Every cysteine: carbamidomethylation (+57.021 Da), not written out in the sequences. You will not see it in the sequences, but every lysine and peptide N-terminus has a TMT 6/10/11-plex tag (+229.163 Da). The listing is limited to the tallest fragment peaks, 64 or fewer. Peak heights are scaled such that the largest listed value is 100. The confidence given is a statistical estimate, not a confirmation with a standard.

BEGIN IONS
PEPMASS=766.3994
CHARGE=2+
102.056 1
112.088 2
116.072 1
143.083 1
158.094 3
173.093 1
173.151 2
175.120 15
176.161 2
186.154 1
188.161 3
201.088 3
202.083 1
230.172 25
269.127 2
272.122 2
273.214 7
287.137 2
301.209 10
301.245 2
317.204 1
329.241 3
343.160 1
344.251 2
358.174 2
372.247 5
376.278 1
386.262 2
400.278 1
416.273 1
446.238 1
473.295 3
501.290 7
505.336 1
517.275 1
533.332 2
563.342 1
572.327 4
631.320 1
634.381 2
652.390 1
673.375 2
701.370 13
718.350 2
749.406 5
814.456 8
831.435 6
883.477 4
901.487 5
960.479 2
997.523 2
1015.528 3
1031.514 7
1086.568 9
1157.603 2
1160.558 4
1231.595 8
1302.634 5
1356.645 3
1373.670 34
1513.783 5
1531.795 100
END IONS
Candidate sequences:
1. AAEAELSNAAAER, near certain
Mods: only the fixed ones
Elemental formula: C60[13C]4H107N18[15N]O24
Monoisotopic mass: 1530.7841 Da
Bond coverage: 11 of 12
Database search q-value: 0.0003
Annotation: {"102.056": "Imm-E", "112.088": "Imm-R-NH3", "158.094": "y1-NH3", "175.120": "y1", "230.172": "whole tag", "273.214": "a1", "287.137": "y2-NH3", "301.209": "b1", "343.160": "internal-AAAE", "344.251": "a2", "358.174": "y3-NH3", "372.247": "b2", "446.238": "y4", "473.295": "a3", "501.290": "b3", "517.275": "y5", "572.327": "b4", "631.320": "y6", "673.375": "a5", "701.370": "b5", "718.350": "y7", "814.456": "b6", "831.435": "y8", "883.477": "b7-H2O", "901.487": "b7", "960.479": "y9", "997.523": "b8-H2O", "1015.528": "b8", "1031.514": "y10", "1086.568": "b9", "1157.603": "b10", "1160.558": "y11", "1231.595": "y12", "1531.795": "prec"}

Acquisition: The sample is from Cupriavidus necator H16. Cells lysed in urea or heated over a 30–100 °C gradient then lysed; tryptic digestion, TMT-10plex labelling for thermal profiling; nano-LC C18, 300 min gradient; Q Exactive positive mode, top-12 DDA HCD; MaxQuant search. Sample conditions: strain: H16; material: cells. Peptides were produced with trypsin as the protease. Data acquired on Q Exactive. The software merged each recognised isotope cluster into one peak at charge 1.